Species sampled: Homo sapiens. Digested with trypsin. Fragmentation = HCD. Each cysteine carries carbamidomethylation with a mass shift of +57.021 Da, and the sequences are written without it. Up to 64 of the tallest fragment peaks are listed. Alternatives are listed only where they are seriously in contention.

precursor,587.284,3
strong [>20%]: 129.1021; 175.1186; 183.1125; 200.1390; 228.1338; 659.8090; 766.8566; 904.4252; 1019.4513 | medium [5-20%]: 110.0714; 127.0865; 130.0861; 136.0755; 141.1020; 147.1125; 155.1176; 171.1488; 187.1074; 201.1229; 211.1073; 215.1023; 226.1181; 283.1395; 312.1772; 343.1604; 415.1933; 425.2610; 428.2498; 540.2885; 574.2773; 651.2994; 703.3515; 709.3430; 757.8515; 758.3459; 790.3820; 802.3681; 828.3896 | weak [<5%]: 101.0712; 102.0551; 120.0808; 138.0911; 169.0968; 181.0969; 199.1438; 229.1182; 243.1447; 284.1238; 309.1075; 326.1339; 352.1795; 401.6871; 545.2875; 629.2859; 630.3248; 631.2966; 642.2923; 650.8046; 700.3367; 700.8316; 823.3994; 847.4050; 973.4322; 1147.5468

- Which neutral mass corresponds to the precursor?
  Taking the proton mass 1.00728 off the m/z and then multiplying by 3 gives 1758.830 Da.

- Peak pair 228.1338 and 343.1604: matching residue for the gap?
  The gap comes to 115.0266. The residue that fits is aspartate (D), residue mass 115.0269.

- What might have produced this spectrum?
  NLDVGNKDGGSYDLHR [0.99]

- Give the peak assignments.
  y(1) 175.1186 | y(2) 312.1772 | y(3) 425.2610 | y(4) 540.2885 | y(5) 703.3515 | y(5)(2+) 352.1795 | y(6) 790.3820 | y(7) 847.4050 | y(8) 904.4252 | y(9) 1019.4513 | y(10) 1147.5468 | y(10)(2+) 574.2773 | y(11)(2+) 631.2966 | y(12)(2+) 659.8090 | y(13)(2+) 709.3430 | y(14)(2+) 766.8566 | y(15)(2+) 823.3994 | b(2) 228.1338 | b(3) 343.1604 | y(12)-H2O(2+) 650.8046 | y(12)-NH3(2+) 651.2994 | y(13)-H2O(2+) 700.3367 | y(13)-NH3(2+) 700.8316 | y(14)-H2O(2+) 757.8515 | y(14)-NH3(2+) 758.3459 | b(2)-NH3 211.1073 | b(3)-NH3 326.1339 | a(2) 200.1390 | int(DV-CO) 187.1074 | int(LD-CO) 201.1229 | int(DV) 215.1023 | int(LD) 229.1182 | int(NK) 243.1447 | int(GNKD) 415.1933 | imm H 110.0714 | imm Y 136.0755

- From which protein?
  Extracellular sulfatase Sulf-1 (SULF1, Q8IWU6), residues 847 to 862.